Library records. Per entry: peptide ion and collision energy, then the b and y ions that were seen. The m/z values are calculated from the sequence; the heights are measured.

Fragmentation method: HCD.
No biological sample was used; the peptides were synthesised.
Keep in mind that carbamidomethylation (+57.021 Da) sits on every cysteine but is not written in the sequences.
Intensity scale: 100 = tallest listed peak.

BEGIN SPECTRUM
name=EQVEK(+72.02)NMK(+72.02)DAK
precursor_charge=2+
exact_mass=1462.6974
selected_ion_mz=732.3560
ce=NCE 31
147.113 (I=62) <y1>
218.150 (I=30) <y2>
258.108 (I=100) <b2>
333.177 (I=44) <y3>
357.177 (I=82) <b3>
486.219 (I=1) <b4>
489.750 (I=10) <y7^2+>
533.293 (I=48) <y4>
554.271 (I=7) <y8^2+>
603.805 (I=3) <y9^2+>
659.303 (I=1) <b10^2+>
664.333 (I=31) <y5>
778.376 (I=86) <y6>
800.378 (I=1) <b6>
931.419 (I=2) <b7>
978.492 (I=68) <y7>
1107.535 (I=66) <y8>
1206.604 (I=53) <y9>
END SPECTRUM

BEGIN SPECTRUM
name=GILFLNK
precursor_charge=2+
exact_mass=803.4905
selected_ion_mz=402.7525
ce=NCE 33
147.113 (I=26) <y1>
171.113 (I=32) <b2>
261.156 (I=100) <y2>
261.158 (I=100) <y4^2+>
284.197 (I=8) <b3>
374.240 (I=45) <y3>
374.242 (I=45) <y6^2+>
521.308 (I=43) <y4>
634.392 (I=30) <y5>
END SPECTRUM

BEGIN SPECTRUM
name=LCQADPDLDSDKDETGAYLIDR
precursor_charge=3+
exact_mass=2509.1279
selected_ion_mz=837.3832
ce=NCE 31
175.119 (I=61) <y1>
274.122 (I=49) <b2>
290.146 (I=18) <y2>
402.181 (I=22) <b3>
403.230 (I=10) <y3>
473.218 (I=12) <b4>
516.314 (I=8) <y4>
519.267 (I=2) <y9^2+>
588.245 (I=11) <b5>
679.377 (I=12) <y5>
698.341 (I=3) <y12^2+>
737.312 (I=1) <b13^2+>
750.414 (I=4) <y6>
800.324 (I=2) <b7>
807.436 (I=13) <y7>
855.913 (I=8) <y15^2+>
908.484 (I=31) <y8>
913.426 (I=2) <y16^2+>
961.953 (I=100) <y17^2+>
1019.466 (I=19) <y18^2+>
1037.526 (I=6) <y9>
1054.985 (I=4) <y19^2+>
1111.002 (I=15) <b20^2+>
1119.014 (I=10) <y20^2+>
1152.553 (I=11) <y10>
1168.515 (I=5) <b21^2+>
1280.648 (I=8) <y11>
1482.707 (I=2) <y13>
1597.734 (I=5) <y14>
1710.818 (I=1) <y15>
END SPECTRUM

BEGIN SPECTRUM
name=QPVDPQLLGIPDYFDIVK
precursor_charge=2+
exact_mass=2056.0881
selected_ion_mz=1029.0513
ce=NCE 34
147.113 (I=20) <y1>
226.119 (I=74) <b2>
246.181 (I=17) <y2>
325.187 (I=16) <b3>
359.265 (I=8) <y3>
440.214 (I=8) <b4>
474.292 (I=13) <y4>
537.267 (I=20) <b5>
621.361 (I=14) <y5>
778.409 (I=4) <b7>
784.424 (I=24) <y6>
891.493 (I=4) <b8>
899.451 (I=4) <y7>
948.515 (I=4) <b9>
996.504 (I=100) <y8>
1061.599 (I=11) <b10>
1109.588 (I=8) <y9>
1166.609 (I=36) <y10>
1279.693 (I=26) <y11>
1392.777 (I=8) <y12>
1617.889 (I=15) <y14>
END SPECTRUM

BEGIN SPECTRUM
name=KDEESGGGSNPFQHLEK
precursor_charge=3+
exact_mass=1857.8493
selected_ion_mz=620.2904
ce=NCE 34
147.113 (I=22) <y1>
244.129 (I=9) <b2>
276.155 (I=10) <y2>
323.638 (I=2) <b6^2+>
352.148 (I=5) <b7^2+>
389.239 (I=11) <y3>
401.216 (I=2) <y6^2+>
424.175 (I=2) <b9^2+>
449.743 (I=64) <y7^2+>
481.197 (I=2) <b10^2+>
502.214 (I=8) <b4>
506.764 (I=2) <y8^2+>
526.298 (I=25) <y4>
589.246 (I=7) <b5>
635.812 (I=2) <y12^2+>
646.268 (I=8) <b6>
654.357 (I=22) <y5>
679.328 (I=2) <y13^2+>
703.289 (I=11) <b7>
735.816 (I=4) <b14^2+>
760.311 (I=27) <b8>
801.425 (I=37) <y6>
847.343 (I=29) <b9>
865.884 (I=1) <y16^2+>
898.478 (I=100) <y7>
961.386 (I=40) <b10>
1012.521 (I=7) <y8>
1156.575 (I=1) <y10>
1205.507 (I=4) <b12>
1270.617 (I=3) <y12>
1333.566 (I=4) <b13>
1357.650 (I=3) <y13>
END SPECTRUM

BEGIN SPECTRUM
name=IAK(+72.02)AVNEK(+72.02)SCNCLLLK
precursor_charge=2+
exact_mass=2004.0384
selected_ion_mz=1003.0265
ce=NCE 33
147.113 (I=13) <y1>
185.128 (I=7) <b2>
260.197 (I=22) <y2>
373.281 (I=14) <y3>
385.245 (I=100) <b3>
456.282 (I=27) <b4>
486.365 (I=6) <y4>
555.350 (I=6) <b5>
798.436 (I=4) <b7>
1450.703 (I=9) <y11>
END SPECTRUM

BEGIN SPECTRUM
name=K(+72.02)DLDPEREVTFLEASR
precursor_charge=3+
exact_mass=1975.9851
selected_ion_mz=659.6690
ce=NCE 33
175.119 (I=14) <y1>
262.151 (I=2) <y2>
316.150 (I=19) <b2>
333.188 (I=6) <y3>
412.219 (I=2) <y7^2+>
429.234 (I=10) <b3>
462.231 (I=10) <y4>
528.254 (I=6) <b8^2+>
544.261 (I=7) <b4>
575.315 (I=12) <y5>
604.325 (I=6) <y10^2+>
717.373 (I=100) <y12^2+>
722.383 (I=9) <y6>
774.886 (I=9) <y13^2+>
823.431 (I=18) <y7>
831.428 (I=26) <y14^2+>
888.942 (I=27) <y15^2+>
1055.500 (I=5) <b8>
1154.569 (I=2) <b9>
END SPECTRUM

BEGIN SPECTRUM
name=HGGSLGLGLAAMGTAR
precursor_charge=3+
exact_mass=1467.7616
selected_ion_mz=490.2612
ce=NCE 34
175.119 (I=18) <y1>
195.088 (I=4) <b2>
246.156 (I=2) <y2>
252.109 (I=1) <b3>
268.136 (I=3) <y5^2+>
311.669 (I=4) <b7^2+>
339.141 (I=3) <b4>
340.180 (I=14) <b8^2+>
347.204 (I=5) <y3>
396.722 (I=8) <b9^2+>
404.225 (I=55) <y4>
424.226 (I=2) <y9^2+>
432.240 (I=3) <b10^2+>
452.225 (I=3) <b5>
509.247 (I=34) <b6>
535.266 (I=47) <y5>
606.303 (I=63) <y6>
622.331 (I=10) <b7>
677.340 (I=63) <y7>
679.352 (I=100) <b8>
790.424 (I=5) <y8>
792.436 (I=18) <b9>
847.445 (I=11) <y9>
863.473 (I=7) <b10>
934.510 (I=6) <b11>
END SPECTRUM

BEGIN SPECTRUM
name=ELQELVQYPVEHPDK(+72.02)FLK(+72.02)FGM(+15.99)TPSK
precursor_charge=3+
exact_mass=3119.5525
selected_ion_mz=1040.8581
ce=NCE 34
147.113 (I=23) <y1>
234.145 (I=14) <y2>
243.134 (I=39) <b2>
331.198 (I=100) <y3>
371.193 (I=62) <b3>
432.245 (I=30) <y4>
500.235 (I=37) <b4>
579.281 (I=7) <y5>
613.319 (I=21) <b5>
636.302 (I=25) <y6>
712.388 (I=10) <b6>
783.371 (I=28) <y7>
896.951 (I=7) <y14^2+>
983.487 (I=20) <y8>
1059.532 (I=30) <y17^2+>
1096.571 (I=11) <y9>
1141.064 (I=13) <y18^2+>
1243.639 (I=12) <y10>
1254.628 (I=16) <y20^2+>
1439.720 (I=8) <y23^2+>
1443.755 (I=10) <y11>
1496.262 (I=6) <y24^2+>
1655.835 (I=34) <y13>
1792.894 (I=6) <y14>
END SPECTRUM

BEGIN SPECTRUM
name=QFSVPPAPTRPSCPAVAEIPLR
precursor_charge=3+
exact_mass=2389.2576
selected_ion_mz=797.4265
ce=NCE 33
175.119 (I=5) <y1>
276.134 (I=8) <b2>
288.203 (I=1) <y2>
363.166 (I=6) <b3>
385.256 (I=1) <y3>
462.235 (I=1) <b4>
483.293 (I=1) <y9^2+>
498.340 (I=8) <y4>
627.382 (I=1) <y5>
698.420 (I=3) <y6>
733.401 (I=1) <y13^2+>
797.396 (I=3) <b15^2+>
797.488 (I=1) <y7>
824.430 (I=2) <b8>
832.451 (I=8) <y15^2+>
867.970 (I=4) <y16^2+>
916.496 (I=17) <y17^2+>
965.022 (I=100) <y18^2+>
1014.557 (I=5) <y19^2+>
1058.073 (I=15) <y20^2+>
1131.607 (I=1) <y21^2+>
1309.693 (I=2) <y12>
END SPECTRUM

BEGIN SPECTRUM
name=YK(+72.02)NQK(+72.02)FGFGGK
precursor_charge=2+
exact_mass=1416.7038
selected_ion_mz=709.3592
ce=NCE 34
147.113 (I=100) <y1>
204.134 (I=8) <y2>
261.156 (I=23) <y3>
364.187 (I=20) <b2>
408.224 (I=9) <y4>
465.246 (I=23) <y5>
612.314 (I=23) <y6>
812.430 (I=14) <y7>
940.489 (I=11) <y8>
1054.532 (I=27) <y9>
END SPECTRUM

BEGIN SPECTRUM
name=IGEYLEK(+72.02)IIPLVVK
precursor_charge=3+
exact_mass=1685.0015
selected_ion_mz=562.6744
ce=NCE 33
147.113 (I=17) <y1>
171.113 (I=12) <b2>
173.128 (I=10) <y3^2+>
246.181 (I=13) <y2>
278.197 (I=8) <y5^2+>
300.155 (I=16) <b3>
345.250 (I=8) <y3>
458.334 (I=10) <y4>
463.219 (I=20) <b4>
555.386 (I=100) <y5>
576.303 (I=6) <b5>
668.471 (I=46) <y6>
705.345 (I=12) <b6>
781.555 (I=28) <y7>
905.461 (I=21) <b7>
981.671 (I=7) <y8>
1018.546 (I=8) <b8>
END SPECTRUM